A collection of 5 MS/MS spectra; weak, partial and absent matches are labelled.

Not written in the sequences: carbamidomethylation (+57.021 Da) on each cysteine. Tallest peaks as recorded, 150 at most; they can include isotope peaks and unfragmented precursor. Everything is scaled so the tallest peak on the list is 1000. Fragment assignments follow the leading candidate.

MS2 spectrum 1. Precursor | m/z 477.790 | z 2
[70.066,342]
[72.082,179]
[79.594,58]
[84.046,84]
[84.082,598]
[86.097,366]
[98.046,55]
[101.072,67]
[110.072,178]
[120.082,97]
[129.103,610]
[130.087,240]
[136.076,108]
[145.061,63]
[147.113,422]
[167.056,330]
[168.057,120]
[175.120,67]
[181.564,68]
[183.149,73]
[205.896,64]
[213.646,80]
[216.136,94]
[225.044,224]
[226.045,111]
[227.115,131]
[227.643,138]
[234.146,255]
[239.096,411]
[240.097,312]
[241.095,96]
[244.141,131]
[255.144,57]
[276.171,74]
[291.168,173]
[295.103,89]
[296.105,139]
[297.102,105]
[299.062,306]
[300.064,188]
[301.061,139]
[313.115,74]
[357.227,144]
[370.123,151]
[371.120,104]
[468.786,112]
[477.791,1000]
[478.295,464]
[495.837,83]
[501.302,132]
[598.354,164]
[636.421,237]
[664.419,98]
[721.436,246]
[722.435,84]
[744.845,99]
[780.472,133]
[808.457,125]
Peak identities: 147.11 (y1 +K), 234.15 (y2 +S), 291.17 (y3 +G), 501.30 (y5 +PL), 598.35 (y6 +P), 244.14 (b2 +SR), 357.23 (b3 +L), 227.64 (b4++ +P), 276.17 (b5++ +P), 664.42 (b6 +L), 721.44 (b7 +G), 808.46 (b8 +S), 129.10 (y1-H2O), 130.09 (y1-NH3), 216.14 (y2-H2O), 227.12 (b2-NH3), 636.42 (a6), 780.47 (a8), 468.79 (prec-H2O++), 477.79 (prec++), 70.07 (imm(P)), 84.08 (imm(K-NH3)), 86.10 (imm(L/I)), 478.30 (prec++ iso1), 722.44 (b7 iso1)
Top candidate: SRLPPLGSK
Confidence: 99%
PTMs: none; Calculated mass: 953.5658 Da; Explained intensity: 60%; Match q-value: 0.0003; Stretches of unproven order: S1-R2

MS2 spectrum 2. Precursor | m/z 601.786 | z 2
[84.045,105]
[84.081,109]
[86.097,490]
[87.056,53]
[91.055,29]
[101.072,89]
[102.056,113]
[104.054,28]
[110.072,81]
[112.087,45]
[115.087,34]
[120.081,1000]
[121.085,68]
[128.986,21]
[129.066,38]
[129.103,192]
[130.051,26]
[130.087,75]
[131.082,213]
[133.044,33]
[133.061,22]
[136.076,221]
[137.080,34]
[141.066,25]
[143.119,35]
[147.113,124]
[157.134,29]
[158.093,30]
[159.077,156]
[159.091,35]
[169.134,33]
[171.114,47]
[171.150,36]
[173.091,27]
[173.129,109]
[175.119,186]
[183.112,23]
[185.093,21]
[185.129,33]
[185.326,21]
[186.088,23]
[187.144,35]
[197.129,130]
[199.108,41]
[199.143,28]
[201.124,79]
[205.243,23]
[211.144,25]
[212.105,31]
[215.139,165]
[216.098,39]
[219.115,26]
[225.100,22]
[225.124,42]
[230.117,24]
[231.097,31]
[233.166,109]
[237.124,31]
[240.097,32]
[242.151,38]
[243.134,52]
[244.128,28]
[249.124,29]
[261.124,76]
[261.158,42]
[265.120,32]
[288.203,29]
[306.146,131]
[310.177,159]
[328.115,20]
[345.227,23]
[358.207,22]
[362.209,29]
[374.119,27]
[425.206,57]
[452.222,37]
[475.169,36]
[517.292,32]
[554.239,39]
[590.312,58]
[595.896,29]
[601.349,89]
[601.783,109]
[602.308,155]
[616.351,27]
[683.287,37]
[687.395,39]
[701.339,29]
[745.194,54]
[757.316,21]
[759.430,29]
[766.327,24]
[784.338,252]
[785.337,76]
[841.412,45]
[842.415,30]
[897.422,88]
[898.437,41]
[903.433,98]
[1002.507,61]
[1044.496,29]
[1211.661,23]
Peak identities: 147.11 (y1 +K), 310.18 (y2 +Y), 425.21 (y3 +D), 683.29 (y5 +EE), 784.34 (y6 +T), 897.42 (y7 +L), 1044.50 (y8 +F), 159.08 (b2 +SA), 306.15 (b3 +F), 129.10 (y1-H2O), 130.09 (y1-NH3), 766.33 (y6-H2O), 141.07 (b2-H2O), 131.08 (a2), 601.78 (prec++), 187.14 (internal-LT-CO), 197.13 (internal-LT-H2O), 215.14 (internal-LT), 219.12 (internal-AF), 231.10 (internal-TE), 233.17 (internal-FL-CO), 261.16 (internal-FL), 362.21 (internal-FLT), 374.12 (internal-EED), 475.17 (internal-TEED), 84.05 (imm(E-H2O)), 84.08 (imm(K-NH3)), 86.10 (imm(L/I)), 102.06 (imm(E)), 120.08 (imm(F)), 136.08 (imm(Y)), 121.09 (imm(F) iso1), 137.08 (imm(Y) iso1), 785.34 (y6 iso1)
Top candidate: SAFLTEEDYK
Confidence: 99%
PTMs: none; Calculated mass: 1201.5503 Da; Explained intensity: 61%; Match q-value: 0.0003; Stretches of unproven order: S1-A2

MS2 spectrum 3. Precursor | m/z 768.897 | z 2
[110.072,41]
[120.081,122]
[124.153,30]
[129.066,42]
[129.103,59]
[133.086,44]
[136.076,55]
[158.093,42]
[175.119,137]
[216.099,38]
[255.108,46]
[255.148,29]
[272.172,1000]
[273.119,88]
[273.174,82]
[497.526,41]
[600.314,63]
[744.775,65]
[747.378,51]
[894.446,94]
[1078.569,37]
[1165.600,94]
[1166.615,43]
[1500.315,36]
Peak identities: 175.12 (y1 +R), 272.17 (y2 +P), 600.31 (y6), 747.38 (y7 +F), 894.45 (y8 +F), 1078.57 (y10 +AL), 1165.60 (y11 +S), 273.12 (b3 +GSQ), 158.09 (y1-NH3), 255.15 (y2-NH3), 255.11 (b3-H2O), 216.10 (internal-SQ), 120.08 (imm(F)), 273.17 (y2 iso1)
Top candidate: GSQVSALFFGGVDPR
Confidence: 99%
PTMs: none; Calculated mass: 1535.7732 Da; Explained intensity: 81%; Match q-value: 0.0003; Stretches of unproven order: G1-Q3, A6-L7, G10-D13

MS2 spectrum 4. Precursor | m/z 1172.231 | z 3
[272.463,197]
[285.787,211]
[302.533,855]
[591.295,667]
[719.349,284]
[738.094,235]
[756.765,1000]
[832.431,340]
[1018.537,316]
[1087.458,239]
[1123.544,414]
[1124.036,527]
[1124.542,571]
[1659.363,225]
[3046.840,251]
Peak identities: 591.30 (y5), 719.35 (y6 +Q), 832.43 (y7 +L), 1018.54 (y9 +SV), 1123.54 (y20++), 1124.04 (y20++ iso1), 1124.54 (y20++ iso2)
Top candidate: GYALLNYM(ox)DVLPPMPCDLFAAQSVLQPSMTR
Confidence: 60%
Competing matches: anything else (confidence 40%)

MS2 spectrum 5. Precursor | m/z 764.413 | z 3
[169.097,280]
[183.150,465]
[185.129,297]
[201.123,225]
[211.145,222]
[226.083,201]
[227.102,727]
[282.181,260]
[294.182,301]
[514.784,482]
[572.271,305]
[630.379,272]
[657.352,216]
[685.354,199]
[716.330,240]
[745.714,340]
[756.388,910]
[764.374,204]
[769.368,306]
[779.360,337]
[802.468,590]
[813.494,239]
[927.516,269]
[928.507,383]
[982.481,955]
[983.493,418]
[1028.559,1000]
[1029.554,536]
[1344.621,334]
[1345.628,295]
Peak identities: 630.38 (y6), 802.47 (y8 +TA), 1028.56 (y10 +PE), 514.78 (y10++), 169.10 (b2 +AP), 756.39 (b7), 982.48 (b9 +PE), 183.15 (internal-IP-CO), 185.13 (internal-IA), 211.15 (internal-IP), 227.10 (internal-PE), 282.18 (internal-PIA), 294.18 (internal-PPV), 572.27 (internal-PPVYD), 685.35 (internal-PPVYDI), 983.49 (b9 iso1), 1029.55 (y10 iso1)
Top candidate: APPVYDIPEPIAPETAADALLK
Confidence: 90%
PTMs: none; Calculated mass: 2290.2097 Da; Explained intensity: 70%; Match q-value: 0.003; Stretches of unproven order: A1-P2, P3-I7, P8-E9, P10-A12, P13-E14, T15-A16, A17-K22

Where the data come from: The sample under study is from Toxoplasma gondii RH. The peptides result from digestion with trypsin. MS/MS on Q Exactive HF, fragmentation by HCD.